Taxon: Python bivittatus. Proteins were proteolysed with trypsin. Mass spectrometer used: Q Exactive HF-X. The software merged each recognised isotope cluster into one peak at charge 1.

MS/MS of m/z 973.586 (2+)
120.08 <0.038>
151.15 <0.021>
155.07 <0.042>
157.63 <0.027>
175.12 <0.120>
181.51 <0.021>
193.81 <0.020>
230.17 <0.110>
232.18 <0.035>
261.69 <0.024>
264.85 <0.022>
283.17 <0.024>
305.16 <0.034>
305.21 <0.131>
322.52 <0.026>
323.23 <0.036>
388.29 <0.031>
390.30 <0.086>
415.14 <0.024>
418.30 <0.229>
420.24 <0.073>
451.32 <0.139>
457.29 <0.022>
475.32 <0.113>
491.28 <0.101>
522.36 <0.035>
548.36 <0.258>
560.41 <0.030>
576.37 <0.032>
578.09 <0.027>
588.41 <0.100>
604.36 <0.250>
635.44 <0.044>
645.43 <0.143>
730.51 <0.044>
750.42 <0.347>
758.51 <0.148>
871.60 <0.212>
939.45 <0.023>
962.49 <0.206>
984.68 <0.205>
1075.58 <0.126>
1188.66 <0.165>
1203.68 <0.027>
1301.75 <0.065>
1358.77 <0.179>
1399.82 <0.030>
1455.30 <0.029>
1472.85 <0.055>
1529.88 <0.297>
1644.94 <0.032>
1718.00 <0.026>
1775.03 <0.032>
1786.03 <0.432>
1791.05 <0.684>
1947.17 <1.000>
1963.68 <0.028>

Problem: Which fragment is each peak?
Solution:
* 175.12 = y(1)
* 548.36 = y(4)
* 750.42 = y(6)
* 962.49 = y(8)
* 1075.58 = y(9)
* 1188.66 = y(10)
* 1301.75 = y(11)
* 1358.77 = y(12)
* 418.30 = b(1)
* 475.32 = b(2)
* 588.41 = b(3)
* 645.43 = b(4)
* 758.51 = b(5)
* 871.60 = b(6)
* 984.68 = b(7)
* 305.16 = y(2)-NH3
* 390.30 = a(1)
* 560.41 = a(3)
* 730.51 = a(5)
* 415.14 = internal-PDSD
* 120.08 = immonium F
* 305.21 = tag ion

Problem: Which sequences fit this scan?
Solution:
1) [TMTpro]-IGLGILLPDSDIIFR	high

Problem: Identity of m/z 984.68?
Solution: The peak at m/z 984.68 is the ion b(7), which here means the first 7 residues (IGLGILL), charge 1+.

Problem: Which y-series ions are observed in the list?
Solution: y1, y4, y6, y8, y9, y10, y11 and y12.